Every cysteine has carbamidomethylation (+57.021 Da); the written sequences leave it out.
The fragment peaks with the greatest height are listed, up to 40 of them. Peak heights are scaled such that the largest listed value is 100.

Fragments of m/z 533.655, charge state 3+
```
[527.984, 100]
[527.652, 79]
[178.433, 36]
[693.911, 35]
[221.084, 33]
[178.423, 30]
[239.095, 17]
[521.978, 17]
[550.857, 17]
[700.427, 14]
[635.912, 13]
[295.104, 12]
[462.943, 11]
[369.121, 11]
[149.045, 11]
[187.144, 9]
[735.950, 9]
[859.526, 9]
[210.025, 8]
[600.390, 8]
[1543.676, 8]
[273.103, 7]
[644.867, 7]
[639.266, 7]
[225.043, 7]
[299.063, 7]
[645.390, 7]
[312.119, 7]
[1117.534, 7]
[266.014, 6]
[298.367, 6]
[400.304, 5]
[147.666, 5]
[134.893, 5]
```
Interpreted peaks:
y5	645.390
y7	859.526
y9++	550.857
y10++	600.390
y11++	635.912
y12++	700.427
y13++	735.950
b3-NH3	312.119
precursor-H2O+++	527.652
precursor-NH3+++	527.984
Proposed sequence: QAEAVLKTLQELKK
Confidence: 99%
Modified residues: none | Elemental formula: C71H127N19O22 | Share of listed intensity explained: 46% | Backbone bonds with an ion: 7 of 13 | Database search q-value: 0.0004 | Protein: Apolipoprotein B-100 (APOB, P04114) | Residues: 321-334 | Residues whose order the peaks leave open: L6-K7, T8-L9, Q10-K14

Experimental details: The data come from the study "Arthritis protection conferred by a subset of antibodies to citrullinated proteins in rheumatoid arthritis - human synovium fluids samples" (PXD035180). The sample was taken from Homo sapiens. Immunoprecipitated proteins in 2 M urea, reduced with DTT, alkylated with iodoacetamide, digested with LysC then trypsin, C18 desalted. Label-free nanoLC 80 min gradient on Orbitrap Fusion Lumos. Sample conditions: material: synovial fluid, immunoprecipitated; clinical group: rheumatoid arthritis. Protease for the digest: trypsin. Instrument used: Orbitrap Fusion Lumos. Fragmentation used: HCD.